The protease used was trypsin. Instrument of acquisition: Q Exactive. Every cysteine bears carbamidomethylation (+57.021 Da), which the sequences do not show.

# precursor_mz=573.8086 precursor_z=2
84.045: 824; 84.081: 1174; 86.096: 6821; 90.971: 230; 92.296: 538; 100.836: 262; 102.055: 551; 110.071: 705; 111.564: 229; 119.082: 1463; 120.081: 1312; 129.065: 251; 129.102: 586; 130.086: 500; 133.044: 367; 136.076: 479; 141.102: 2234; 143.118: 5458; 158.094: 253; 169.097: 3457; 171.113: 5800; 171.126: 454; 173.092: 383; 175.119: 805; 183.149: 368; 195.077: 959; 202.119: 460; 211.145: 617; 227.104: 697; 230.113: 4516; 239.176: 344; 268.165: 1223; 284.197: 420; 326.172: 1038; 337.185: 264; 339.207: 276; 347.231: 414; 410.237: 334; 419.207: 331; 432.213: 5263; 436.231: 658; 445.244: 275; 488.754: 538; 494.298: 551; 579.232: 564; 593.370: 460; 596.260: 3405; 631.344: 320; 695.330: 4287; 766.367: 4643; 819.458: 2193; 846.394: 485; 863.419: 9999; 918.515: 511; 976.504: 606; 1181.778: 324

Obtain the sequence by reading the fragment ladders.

With a charge of 2+, the precursor at m/z 573.8086 amounts to 1145.603 Da as a neutral molecule.

From the C-terminus, the y series, with water plus one proton (19.018) as its origin:
y1 175.119: +156.101 = R
y3 436.231: +261.112 = a gap that could be F + N
y4 596.260: +160.029 = C(+57.02)
y5 695.330: +99.070 = V
y6 766.367: +71.037 = A
y7 863.419: +97.052 = P
y8 976.504: +113.085 = L/I
Final y -> MH+: 170.11 = a gap that could be A + V, or G + L/I

b series, read from the N-terminus, beginning at a proton (1.007):
b2 171.113: +170.106 = a gap that could be A + V, or G + L/I
b3 284.197: +113.084 = L/I

From these steps alone: (170.106 Da)LPAVC(261.112 Da)R. Each L may be isoleucine.

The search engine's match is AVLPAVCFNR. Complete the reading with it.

Gap 170.106 -> AV (170.106)
Gap 261.112 -> FN (261.111)
Calculated mass 1145.602 Da; observed 1145.603 Da.

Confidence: 99%
Fragment matches:
- 86.10: imm L/I
- 120.08: imm F
- 133.04: imm C(cam)
- 141.10: internal PA-28
- 143.12: a2
- 158.09: y1-17
- 169.10: internal PA
- 171.11: b2
- 175.12: y1
- 183.15: internal LP-28
- 211.15: internal LP
- 268.17: internal PAV
- 284.20: b3
- 419.21: y3-17
- 432.21: y7^2
- 436.23: y3
- 488.75: y8^2
- 579.23: y4-17
- 596.26: y4
- 695.33: y5
- 766.37: y6
- 846.39: y7-17
- 863.42: y7
- 976.50: y8